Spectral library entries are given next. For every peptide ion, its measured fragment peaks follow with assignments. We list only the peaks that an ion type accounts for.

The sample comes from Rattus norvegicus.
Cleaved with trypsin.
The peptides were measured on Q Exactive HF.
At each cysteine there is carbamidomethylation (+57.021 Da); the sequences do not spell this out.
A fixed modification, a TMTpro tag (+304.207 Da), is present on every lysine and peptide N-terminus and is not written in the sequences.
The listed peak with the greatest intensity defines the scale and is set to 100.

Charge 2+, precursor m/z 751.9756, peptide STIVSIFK
120.081,4[immonium F] 305.214,8[whole tag] 392.246,10[b1+] 451.320,19[y1+]
475.283,3[b2-H2O+] 493.294,15[b2+] 578.383,8[a3+] 588.367,3[b3-H2O+]
598.388,24[y2+] 606.378,24[b3+] 677.453,3[a4+] 705.447,28[b4+]
711.472,9[y3+] 774.468,10[b5-H2O+] 792.478,25[b5+] 798.504,29[y4+]
877.567,4[a6+] 887.552,15[b6-H2O+] 897.573,16[y5+] 905.562,13[b6+]
1010.656,5[y6+] 1052.631,11[b7+] 1111.707,4[y7+] 1502.944,100[precursor+]
ID confidence: very high

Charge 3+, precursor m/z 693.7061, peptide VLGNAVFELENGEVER
120.081,33[immonium F] 172.072,5[internal GN] 175.119,10[y1+] 215.139,3[internal EL-CO]
243.134,2[internal EL] 249.123,5[internal FE-CO] 277.118,13[internal FE] 285.155,3[internal LGN]
304.162,3[y2+] 376.288,3[a1+] 403.230,6[y3+] 404.283,18[b1+]
517.367,14[b2+] 574.388,16[b3+] 589.294,11[y5+] 660.436,4[a4+]
686.310,5[y6-NH3+] 688.432,64[b4+] 703.337,27[y6+] 731.474,9[a5+]
759.468,100[b5+] 814.369,3[y7-H2O+] 815.355,4[y7-NH3+] 830.542,4[a6+]
832.379,33[y7+] 841.512,2[b6-NH3+] 858.537,38[b6+] 928.437,3[y8-NH3+]
945.464,32[y8+] 1005.605,5[b7+] 1056.492,6[y9-H2O+] 1074.507,21[y9+]
1134.648,5[b8+] 1204.552,5[y10-NH3+] 1221.575,48[y10+] 1320.644,3[y11+]
ID confidence: very high

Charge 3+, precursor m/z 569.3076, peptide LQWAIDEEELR
159.092,79[immonium W] 175.119,16[y1+] 217.082,5[internal DE-CO] 245.077,9[internal DE]
271.176,5[y2-NH3+] 288.203,16[y2+] 305.214,9[whole tag] 390.304,9[a1+]
417.246,8[y3+] 418.299,41[b1+] 518.362,8[a2+] 546.288,15[y4+]
546.357,100[b2+] 657.320,7[y5-H2O+] 675.331,34[y5+] 704.441,12[a3+]
732.437,35[b3+] 775.482,5[a4+] 790.357,79[y6+] 803.473,28[b4+]
903.441,58[y7+] 974.479,22[y8+] 1160.557,6[y9+]
ID confidence: very high

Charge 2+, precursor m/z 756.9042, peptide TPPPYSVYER
136.076,13[immonium Y] 175.119,32[y1+] 305.214,26[whole tag] 378.267,27[a1+]
406.262,100[b1+] 455.226,12[internal PPPY] 542.261,8[internal PPPYS] 600.367,11[b3+]
641.330,8[internal PPPYSV] 653.325,11[y5+] 913.440,15[y7+] 1010.493,68[y8+]
1090.521,59[y9-NH3+]
ID confidence: very high

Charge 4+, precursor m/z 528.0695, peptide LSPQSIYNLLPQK
136.076,17[immonium Y] 198.124,3[internal PQ-CO] 226.119,11[internal PQ] 228.134,2[internal NL]
278.114,18[internal YN] 295.141,6[internal SPQ-H2O] 305.214,5[whole tag] 313.151,3[internal SPQ]
390.304,3[a1+] 391.198,10[internal IYN] 418.299,16[b1+] 451.320,29[y1+]
477.336,2[a2+] 487.320,10[b2-H2O+] 505.330,49[b2+] 562.351,9[y2-NH3+]
579.379,17[y2+] 659.405,6[y3-NH3+] 676.431,100[y3+] 730.442,18[b4+]
799.463,49[b5-H2O+] 817.474,31[b5+] 902.561,4[a6+] 912.547,16[b6-H2O+]
913.534,4[b6-NH3+] 930.558,14[b6+] 1093.622,4[b7+] 1207.664,3[b8+]
1320.748,9[b9+]
ID confidence: very high